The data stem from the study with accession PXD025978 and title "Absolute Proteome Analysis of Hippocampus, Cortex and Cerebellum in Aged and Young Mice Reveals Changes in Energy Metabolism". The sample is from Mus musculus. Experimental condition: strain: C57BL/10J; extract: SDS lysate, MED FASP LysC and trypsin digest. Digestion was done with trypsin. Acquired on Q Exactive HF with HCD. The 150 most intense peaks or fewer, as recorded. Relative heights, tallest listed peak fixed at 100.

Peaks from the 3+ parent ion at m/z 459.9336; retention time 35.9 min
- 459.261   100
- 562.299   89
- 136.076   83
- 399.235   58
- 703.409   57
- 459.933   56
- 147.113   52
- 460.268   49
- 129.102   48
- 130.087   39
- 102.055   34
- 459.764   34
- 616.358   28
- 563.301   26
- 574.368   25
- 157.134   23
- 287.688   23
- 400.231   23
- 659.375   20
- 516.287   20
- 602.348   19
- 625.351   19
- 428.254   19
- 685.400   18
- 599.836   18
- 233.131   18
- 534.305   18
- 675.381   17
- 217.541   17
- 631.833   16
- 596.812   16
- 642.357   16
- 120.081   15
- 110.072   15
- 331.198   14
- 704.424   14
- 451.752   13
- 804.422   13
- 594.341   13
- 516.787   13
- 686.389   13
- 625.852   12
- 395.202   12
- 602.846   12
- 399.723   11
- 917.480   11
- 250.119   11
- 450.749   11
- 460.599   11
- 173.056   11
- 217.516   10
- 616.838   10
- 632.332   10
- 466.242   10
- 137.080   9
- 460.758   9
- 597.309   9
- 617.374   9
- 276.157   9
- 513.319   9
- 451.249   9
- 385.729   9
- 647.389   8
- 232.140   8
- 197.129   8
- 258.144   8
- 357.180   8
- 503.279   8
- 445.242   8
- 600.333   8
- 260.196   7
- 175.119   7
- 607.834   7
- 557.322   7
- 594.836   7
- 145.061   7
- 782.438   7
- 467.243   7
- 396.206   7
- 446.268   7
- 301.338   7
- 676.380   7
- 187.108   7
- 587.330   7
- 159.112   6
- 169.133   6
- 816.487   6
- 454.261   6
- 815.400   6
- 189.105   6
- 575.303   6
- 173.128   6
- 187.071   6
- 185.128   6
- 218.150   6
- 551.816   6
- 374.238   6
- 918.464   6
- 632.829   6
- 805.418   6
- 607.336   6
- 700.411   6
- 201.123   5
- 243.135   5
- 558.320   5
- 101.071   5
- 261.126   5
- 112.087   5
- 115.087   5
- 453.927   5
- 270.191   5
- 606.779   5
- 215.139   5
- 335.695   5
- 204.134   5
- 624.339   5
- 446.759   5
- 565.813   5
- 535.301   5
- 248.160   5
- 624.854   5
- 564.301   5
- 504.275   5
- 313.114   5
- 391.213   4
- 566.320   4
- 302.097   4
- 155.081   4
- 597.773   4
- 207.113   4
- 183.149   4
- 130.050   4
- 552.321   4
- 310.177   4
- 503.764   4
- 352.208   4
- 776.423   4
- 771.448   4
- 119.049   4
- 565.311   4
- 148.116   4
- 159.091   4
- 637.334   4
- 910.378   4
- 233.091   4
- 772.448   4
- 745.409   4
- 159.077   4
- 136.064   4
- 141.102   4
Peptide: RIEYIEARVTK
Confidence in the match: 0.99
Alternatives: none found
Calculated monoisotopic mass: 1376.7776 Da
Precursor error: +1.0 ppm
Share of listed intensity explained: 47%
Source protein: Protein BRICK1 (Brk1, Q91VR8)
Organism: Mus musculus
Measured neutral mass: 1376.779 Da
Annotated peaks: 147.11 y1+, 248.16 y2+, 574.37 y5+, 287.69 y5++, 703.41 y6+, 352.21 y6++, 816.49 y7+, 270.19 b2+, 399.24 b3+, 562.30 b4+, 675.38 b5+, 804.42 b6+, 516.29 b8++, 565.81 b9++, 129.10 y1-H2O+, 130.09 y1-NH3+, 685.40 y6-H2O+, 686.39 y6-NH3+, 400.23 y7-NH3++, 607.34 b10-H2O++, 607.83 b10-NH3++, 534.31 a4+, 647.39 a5+, 453.93 parent-H2O+++, 454.26 parent-NH3+++, 459.93 parent+++, 173.13 int(VT-CO), 201.12 int(VT), 215.14 int(IE-CO), 243.14 int(IE), 102.06 imm. E, 112.09 imm. R-NH3, 136.08 imm. Y, 137.08 imm. Y isotope, 148.12 y1+ isotope, 460.27 parent+++ isotope, 460.60 parent+++ 2nd isotope, 516.79 b8++ isotope, 563.30 b4+ isotope, 564.30 b4+ 2nd isotope, 566.32 b9++ isotope, 676.38 b5+ isotope
Looks chimeric with: M[+15.9949]LTINPSK (2+), giving 261.13 b2+, 331.20 y3+, 445.24 y4+, 558.32 y5+, 659.38 y6+